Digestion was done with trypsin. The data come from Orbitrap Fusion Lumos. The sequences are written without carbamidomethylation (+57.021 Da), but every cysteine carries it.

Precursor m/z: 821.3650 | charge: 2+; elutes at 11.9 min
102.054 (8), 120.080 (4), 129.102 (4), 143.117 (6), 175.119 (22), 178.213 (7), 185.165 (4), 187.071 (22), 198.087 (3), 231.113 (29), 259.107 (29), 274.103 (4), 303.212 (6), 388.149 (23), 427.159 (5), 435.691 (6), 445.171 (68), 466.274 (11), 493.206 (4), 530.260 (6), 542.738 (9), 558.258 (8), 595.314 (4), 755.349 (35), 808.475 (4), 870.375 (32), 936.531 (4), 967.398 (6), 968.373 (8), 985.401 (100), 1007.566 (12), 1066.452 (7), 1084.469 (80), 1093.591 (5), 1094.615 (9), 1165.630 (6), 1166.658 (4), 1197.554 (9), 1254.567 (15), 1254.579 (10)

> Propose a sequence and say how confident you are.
{"[-17.0265]-QFEGLVDDCEYKR": "99%"}

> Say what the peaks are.
102.05	imm. E
120.08	imm. F
175.12	y1
187.07	int EG
231.11	a2
259.11	b2
303.21	y2
388.15	b3
427.16	b4-H2O
435.69	y6(2+)
445.17	b4
466.27	y3
493.21	y7(2+)
530.26	a5
542.74	y8(2+)
558.26	b5
595.31	y4
755.35	y5
870.38	y6
967.40	y7-H2O
968.37	y7-NH3
985.40	y7
1066.45	y8-H2O
1084.47	y8
1197.55	y9
1254.58	y10

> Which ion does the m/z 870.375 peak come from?
At m/z 870.375 the ion is y6, which denotes the last 6 residues (DCEYKR), charge 1+.

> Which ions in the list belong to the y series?
y1, y2, y3, y4, y5, y6, y7, y8, y9 and y10.